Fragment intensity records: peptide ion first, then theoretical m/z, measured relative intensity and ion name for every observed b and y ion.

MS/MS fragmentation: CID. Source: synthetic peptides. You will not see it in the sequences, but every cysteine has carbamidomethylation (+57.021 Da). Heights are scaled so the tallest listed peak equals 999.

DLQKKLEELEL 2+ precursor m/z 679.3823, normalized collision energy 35
1) 357.1768; 170 = b(3)
2) 363.7291; 10 = b(6)²⁺
3) 374.2286; 90 = y(3)
4) 428.2504; 30 = b(7)²⁺
5) 437.2500; 30 = y(7)²⁺
6) 492.7717; 120 = b(8)²⁺
7) 501.2975; 90 = y(8)²⁺
8) 549.3137; 460 = b(9)²⁺
9) 565.3268; 330 = y(9)²⁺
10) 613.3668; 999 = b(5)
11) 621.8688; 829 = y(10)²⁺
12) 632.3137; 60 = y(5)
13) 726.4509; 430 = b(6)
14) 745.3978; 70 = y(6)
15) 855.4935; 689 = b(7)
16) 873.4928; 539 = y(7)
17) 984.5360; 639 = b(8)
18) 1001.5878; 529 = y(8)
19) 1097.6201; 779 = b(9)
20) 1129.6464; 100 = y(9)
21) 1226.6627; 40 = b(10)

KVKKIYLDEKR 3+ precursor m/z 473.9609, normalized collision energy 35
1) 175.1190; 80 = y(1)
2) 216.6319; 30 = y(3)²⁺
3) 228.1707; 40 = b(2)
4) 242.6839; 20 = b(4)²⁺
5) 274.1454; 10 = y(4)²⁺
6) 299.2260; 20 = b(5)²⁺
7) 303.2139; 310 = y(2)
8) 330.6874; 50 = y(5)²⁺
9) 356.2656; 30 = b(3)
10) 380.7576; 70 = b(6)²⁺
11) 412.2191; 160 = y(6)²⁺
12) 432.2565; 190 = y(3)
13) 437.2997; 120 = b(7)²⁺
14) 468.7611; 999 = y(7)²⁺
15) 484.3606; 30 = b(4)
16) 494.8131; 110 = b(8)²⁺
17) 532.8086; 130 = y(8)²⁺
18) 547.2834; 220 = y(4)
19) 559.3344; 330 = b(9)²⁺
20) 596.8561; 250 = y(9)²⁺
21) 597.4446; 310 = b(5)
22) 623.3819; 220 = b(10)²⁺
23) 646.3903; 779 = y(10)²⁺
24) 660.3675; 160 = y(5)
25) 760.5080; 30 = b(6)
26) 823.4308; 70 = y(6)
27) 936.5149; 40 = y(7)
28) 988.6190; 20 = b(8)
29) 1064.6099; 20 = y(8)
30) 1117.6616; 10 = b(9)

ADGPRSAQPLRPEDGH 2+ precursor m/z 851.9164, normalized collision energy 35
1) 554.2205; 10 = y(5)
2) 681.8473; 20 = y(12)²⁺
3) 688.3575; 30 = b(13)²⁺
4) 745.8710; 380 = b(14)²⁺
5) 758.8844; 999 = y(14)²⁺
6) 774.3817; 40 = b(15)²⁺
7) 783.3744; 290 = b(8)

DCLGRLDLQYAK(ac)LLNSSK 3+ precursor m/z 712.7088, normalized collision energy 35
1) 234.1448; 40 = y(2)
2) 276.0649; 30 = b(2)
3) 321.1768; 130 = y(3)
4) 358.1814; 30 = b(6)²⁺
5) 389.1489; 10 = b(3)
6) 416.2504; 20 = y(7)²⁺
7) 435.2198; 579 = y(4)
8) 451.7689; 60 = y(8)²⁺
9) 472.2369; 50 = b(8)²⁺
10) 533.3006; 100 = y(9)²⁺
11) 536.2662; 100 = b(9)²⁺
12) 548.3038; 310 = y(5)
13) 597.3299; 60 = y(10)²⁺
14) 602.2715; 40 = b(5)
15) 617.7979; 270 = b(10)²⁺
16) 653.8719; 370 = y(11)²⁺
17) 661.3879; 280 = y(6)
18) 738.3692; 549 = b(12)²⁺
19) 794.9113; 999 = b(13)²⁺
20) 830.3825; 60 = b(7)
21) 831.4935; 280 = y(7)
22) 845.9780; 20 = y(14)²⁺
23) 851.4532; 699 = b(14)²⁺
24) 874.4887; 130 = y(15)²⁺
25) 902.5306; 180 = y(8)
26) 908.4747; 350 = b(15)²⁺
27) 931.0307; 210 = y(16)²⁺
28) 943.4666; 90 = b(8)
29) 951.9907; 220 = b(16)²⁺
30) 995.5068; 90 = b(17)²⁺
31) 1065.5939; 150 = y(9)
32) 1071.5251; 120 = b(9)
33) 1193.6525; 10 = y(10)
34) 1234.5885; 50 = b(10)
35) 1305.6256; 30 = b(11)
36) 1306.7366; 30 = y(11)

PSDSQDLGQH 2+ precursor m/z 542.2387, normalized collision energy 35
1) 156.0768; 140 = y(1)
2) 185.0921; 110 = b(2)
3) 284.1353; 20 = y(2)
4) 285.1375; 10 = y(5)²⁺
5) 300.1190; 220 = b(3)
6) 341.1568; 410 = y(3)
7) 349.1668; 10 = y(6)²⁺
8) 387.1510; 150 = b(4)
9) 392.6828; 20 = y(7)²⁺
10) 450.1963; 10 = y(8)²⁺
11) 454.2408; 999 = y(4)
12) 493.7123; 70 = y(9)²⁺
13) 515.2096; 210 = b(5)
14) 569.2678; 370 = y(5)
15) 630.2366; 919 = b(6)
16) 697.3264; 190 = y(6)
17) 743.3206; 200 = b(7)
18) 784.3584; 350 = y(7)
19) 800.3421; 50 = b(8)
20) 899.3854; 599 = y(8)
21) 928.4007; 410 = b(9)
22) 986.4174; 470 = y(9)

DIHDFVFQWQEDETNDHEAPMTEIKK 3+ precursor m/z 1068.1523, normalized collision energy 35
1) 366.1772; 55 = b(3)
2) 388.2918; 22 = y(3)
3) 459.2599; 22 = y(8)²⁺
4) 481.2041; 111 = b(4)
5) 501.7376; 11 = b(8)²⁺
6) 592.3106; 67 = y(10)²⁺
7) 618.3821; 22 = y(5)
8) 628.2725; 178 = b(5)
9) 649.8241; 22 = y(11)²⁺
10) 706.8456; 11 = y(12)²⁺
11) 727.3409; 300 = b(6)
12) 749.4226; 22 = y(6)
13) 757.3694; 89 = y(13)²⁺
14) 821.8907; 222 = y(14)²⁺
15) 846.4753; 255 = y(7)
16) 874.4094; 144 = b(7)
17) 879.4042; 22 = y(15)²⁺
18) 895.8865; 22 = b(14)²⁺
19) 917.5125; 189 = y(8)
20) 943.9255; 100 = y(16)²⁺
21) 952.9080; 11 = b(15)²⁺
22) 1002.4680; 167 = b(8)
23) 1007.9548; 89 = y(17)²⁺
24) 1010.4214; 44 = b(16)²⁺
25) 1046.5551; 133 = y(9)
26) 1078.9508; 22 = b(17)²⁺
27) 1100.9944; 500 = y(18)²⁺
28) 1143.4722; 144 = b(18)²⁺
29) 1165.0237; 200 = y(19)²⁺
30) 1178.9907; 144 = b(19)²⁺
31) 1183.6140; 100 = y(10)
32) 1188.5472; 78 = b(9)
33) 1238.5579; 999 = y(20)²⁺
34) 1288.0922; 477 = y(21)²⁺
35) 1293.0374; 55 = b(21)²⁺
36) 1298.6409; 22 = y(11)
37) 1316.6058; 144 = b(10)
38) 1343.5612; 22 = b(22)²⁺
39) 1361.6263; 455 = y(22)²⁺
40) 1408.0825; 78 = b(23)²⁺
41) 1412.6838; 33 = y(12)
42) 1419.1398; 699 = y(23)²⁺
43) 1445.6484; 55 = b(11)
44) 1464.6245; 222 = b(24)²⁺
45) 1487.6692; 55 = y(24)²⁺
46) 1513.7316; 55 = y(13)
47) 1528.6720; 111 = b(25)²⁺
48) 1560.6754; 111 = b(12)
49) 1642.7742; 33 = y(14)
50) 1689.7180; 33 = b(13)
51) 1757.8010; 11 = y(15)

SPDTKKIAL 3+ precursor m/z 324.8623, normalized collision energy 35
1) 132.1019; 20 = y(1)
2) 185.0921; 20 = b(2)
3) 286.7101; 10 = y(5)²⁺
4) 300.1190; 350 = b(3)
5) 316.2231; 50 = y(3)
6) 337.2340; 999 = y(6)²⁺
7) 394.7475; 40 = y(7)²⁺
8) 401.1667; 10 = b(4)
9) 421.2425; 70 = b(8)²⁺
10) 443.2738; 290 = y(8)²⁺
11) 444.3181; 30 = y(4)

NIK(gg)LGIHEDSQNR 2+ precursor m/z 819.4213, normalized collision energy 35
1) 289.1619; 20 = y(2)
2) 377.2345; 30 = b(6)²⁺
3) 417.2205; 90 = y(3)
4) 443.1941; 30 = y(7)²⁺
5) 445.7640; 20 = b(7)²⁺
6) 470.2722; 210 = b(3)
7) 499.7361; 20 = y(8)²⁺
8) 504.2525; 539 = y(4)
9) 510.2853; 10 = b(8)²⁺
10) 528.2469; 10 = y(9)²⁺
11) 567.7988; 30 = b(9)²⁺
12) 583.3562; 190 = b(4)
13) 584.7889; 80 = y(10)²⁺
14) 611.3148; 20 = b(10)²⁺
15) 619.2794; 210 = y(5)
16) 640.3777; 80 = b(5)
17) 675.3441; 60 = b(11)²⁺
18) 705.8578; 979 = y(11)²⁺
19) 732.3655; 60 = b(12)²⁺
20) 748.3220; 320 = y(6)
21) 753.4617; 290 = b(6)
22) 762.3999; 599 = y(12)²⁺
23) 885.3809; 779 = y(7)
24) 890.5207; 120 = b(7)
25) 998.4650; 150 = y(8)
26) 1019.5632; 100 = b(8)
27) 1055.4865; 999 = y(9)
28) 1134.5902; 340 = b(9)
29) 1168.5706; 579 = y(10)
30) 1221.6222; 20 = b(10)
31) 1349.6808; 40 = b(11)
32) 1410.7084; 80 = y(11)
33) 1463.7238; 80 = b(12)

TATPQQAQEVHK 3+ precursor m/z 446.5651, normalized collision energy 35
1) 173.0921; 80 = b(2)
2) 256.6450; 20 = y(4)²⁺
3) 274.1397; 30 = b(3)
4) 356.1928; 10 = y(6)²⁺
5) 383.2401; 849 = y(3)
6) 420.2221; 120 = y(7)²⁺
7) 484.2514; 20 = y(8)²⁺
8) 512.2827; 20 = y(4)
9) 532.7778; 509 = y(9)²⁺
10) 583.3016; 999 = y(10)²⁺
11) 596.2913; 30 = b(11)²⁺
12) 618.8202; 50 = y(11)²⁺
13) 640.3413; 30 = y(5)

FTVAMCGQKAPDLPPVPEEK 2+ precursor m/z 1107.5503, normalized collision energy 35
1) 502.2508; 410 = y(4)
2) 550.2694; 20 = b(5)
3) 560.7979; 10 = y(10)²⁺
4) 596.2861; 10 = b(11)²⁺
5) 601.3192; 30 = y(5)
6) 653.7996; 30 = b(12)²⁺
7) 660.3639; 20 = y(12)²⁺
8) 698.3719; 100 = y(6)
9) 710.3000; 70 = b(6)
10) 752.9039; 20 = y(14)²⁺
11) 767.3215; 30 = b(7)
12) 795.4247; 999 = y(7)
13) 807.3943; 10 = b(15)²⁺
14) 832.9193; 60 = y(15)²⁺
15) 856.9286; 90 = b(16)²⁺
16) 895.3801; 90 = b(8)
17) 898.4395; 60 = y(16)²⁺
18) 908.5088; 639 = y(8)
19) 933.9581; 100 = y(17)²⁺
20) 969.9763; 10 = b(18)²⁺
21) 983.4922; 90 = y(18)²⁺
22) 1023.4750; 140 = b(9)
23) 1034.0161; 200 = y(19)²⁺
24) 1094.5122; 380 = b(10)
25) 1120.5885; 340 = y(10)
26) 1191.5649; 300 = b(11)
27) 1306.5918; 599 = b(12)
28) 1319.7206; 100 = y(12)
29) 1419.6759; 689 = b(13)
30) 1447.7792; 40 = y(13)
31) 1504.8005; 100 = y(14)
32) 1516.7286; 50 = b(14)
33) 1664.8312; 60 = y(15)
34) 1712.8499; 380 = b(16)
35) 1795.8717; 30 = y(16)
36) 1809.9026; 10 = b(17)
37) 1938.9452; 20 = b(18)